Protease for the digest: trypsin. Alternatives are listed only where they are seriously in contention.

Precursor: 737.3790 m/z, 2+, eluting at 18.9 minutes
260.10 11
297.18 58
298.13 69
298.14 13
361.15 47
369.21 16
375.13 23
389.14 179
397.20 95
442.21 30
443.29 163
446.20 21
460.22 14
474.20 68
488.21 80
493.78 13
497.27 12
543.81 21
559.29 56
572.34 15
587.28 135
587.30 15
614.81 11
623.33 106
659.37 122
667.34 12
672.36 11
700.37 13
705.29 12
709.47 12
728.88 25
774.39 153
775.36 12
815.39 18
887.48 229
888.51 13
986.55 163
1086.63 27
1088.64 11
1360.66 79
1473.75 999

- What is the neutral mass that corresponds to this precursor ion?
  By the relation M = (m/z − 1.00728) × 2, M is 1472.743 Da.

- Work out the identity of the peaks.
    443.29 y_4+
  572.34 y_5+
  659.37 y_6+
  774.39 y_7+
  887.48 y_8+
  986.55 y_9+
  493.78 y_9++
  623.33 y_11++
  1360.66 y_12+
  389.14 b_3+
  488.21 b_4+
  587.28 b_5+
  700.37 b_6+
  815.39 b_7+
  614.81 y_11-NH3++
  361.15 a_3+
  460.22 a_4+
  559.29 a_5+
  728.88 parent-NH3++
  1473.75 parent+
  474.20 internal DC[Carbamidomethyl]VV

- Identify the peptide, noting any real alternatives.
  IDC[Carbamidomethyl]VVIDSEPAKK
ID confidence: 0.99